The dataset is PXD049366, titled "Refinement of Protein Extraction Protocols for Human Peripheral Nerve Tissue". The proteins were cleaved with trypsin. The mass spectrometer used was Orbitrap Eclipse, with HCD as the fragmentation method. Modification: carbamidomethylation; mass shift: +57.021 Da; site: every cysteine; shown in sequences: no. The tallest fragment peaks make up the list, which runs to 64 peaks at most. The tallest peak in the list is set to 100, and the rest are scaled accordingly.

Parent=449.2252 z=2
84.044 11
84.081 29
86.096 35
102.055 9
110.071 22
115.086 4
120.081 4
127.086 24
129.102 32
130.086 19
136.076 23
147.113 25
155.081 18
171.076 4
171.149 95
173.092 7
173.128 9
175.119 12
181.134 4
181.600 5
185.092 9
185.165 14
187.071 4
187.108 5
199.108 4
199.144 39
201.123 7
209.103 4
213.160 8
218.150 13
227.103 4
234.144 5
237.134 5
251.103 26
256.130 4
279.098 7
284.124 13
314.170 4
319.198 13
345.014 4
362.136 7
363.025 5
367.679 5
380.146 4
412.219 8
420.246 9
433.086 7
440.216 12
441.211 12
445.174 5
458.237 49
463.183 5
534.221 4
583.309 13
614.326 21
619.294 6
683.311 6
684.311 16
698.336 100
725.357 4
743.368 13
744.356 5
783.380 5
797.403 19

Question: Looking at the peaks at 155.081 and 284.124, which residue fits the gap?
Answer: Taking the difference yields 129.043, in agreement with glutamate (E), residue mass 129.043.

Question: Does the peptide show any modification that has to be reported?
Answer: No reportable modification.

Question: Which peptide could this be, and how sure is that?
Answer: GPEGVPGER
ID confidence: high
Other candidates: none in contention

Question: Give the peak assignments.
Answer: 458.237 is y4, 127.086 is a2, 614.326 is y6, 155.081 is b2, 743.368 is y7, 284.124 is b3, 440.216 is b5, 441.211 is y4-NH3, 175.119 is y1, 84.044 is E-H2O immonium, 102.055 is E immonium, 412.219 is a5, 725.357 is y7-H2O, 256.130 is a3
Probably mixed in: VVDYTTAK, charge 2, m/z 448.74; its peaks: 147.113 is y1, 199.144 is b2, 218.150 is y2, 314.170 is b3, 319.198 is y3, 420.246 is y4, 583.309 is y5, 698.336 is y6, 797.403 is y7